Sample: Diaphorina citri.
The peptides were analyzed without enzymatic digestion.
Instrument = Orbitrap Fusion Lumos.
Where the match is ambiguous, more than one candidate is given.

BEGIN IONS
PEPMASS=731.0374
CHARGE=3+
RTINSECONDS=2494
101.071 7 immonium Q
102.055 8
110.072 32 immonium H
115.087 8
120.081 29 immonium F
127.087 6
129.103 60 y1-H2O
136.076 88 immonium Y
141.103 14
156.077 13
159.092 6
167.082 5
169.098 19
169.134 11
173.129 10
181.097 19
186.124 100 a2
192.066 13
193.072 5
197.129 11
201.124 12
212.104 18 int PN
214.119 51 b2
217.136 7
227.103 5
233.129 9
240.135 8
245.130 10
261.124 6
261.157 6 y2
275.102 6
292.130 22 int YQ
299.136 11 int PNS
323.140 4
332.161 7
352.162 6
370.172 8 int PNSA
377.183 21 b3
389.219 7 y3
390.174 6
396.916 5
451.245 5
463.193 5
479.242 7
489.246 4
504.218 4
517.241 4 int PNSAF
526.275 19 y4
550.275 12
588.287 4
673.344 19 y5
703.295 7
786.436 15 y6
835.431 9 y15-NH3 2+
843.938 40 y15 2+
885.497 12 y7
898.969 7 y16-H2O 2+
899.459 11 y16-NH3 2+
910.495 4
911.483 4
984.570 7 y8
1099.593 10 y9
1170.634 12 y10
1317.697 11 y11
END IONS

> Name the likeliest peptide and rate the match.
1. NVYQPNSAFADVVIFHQNK (secure)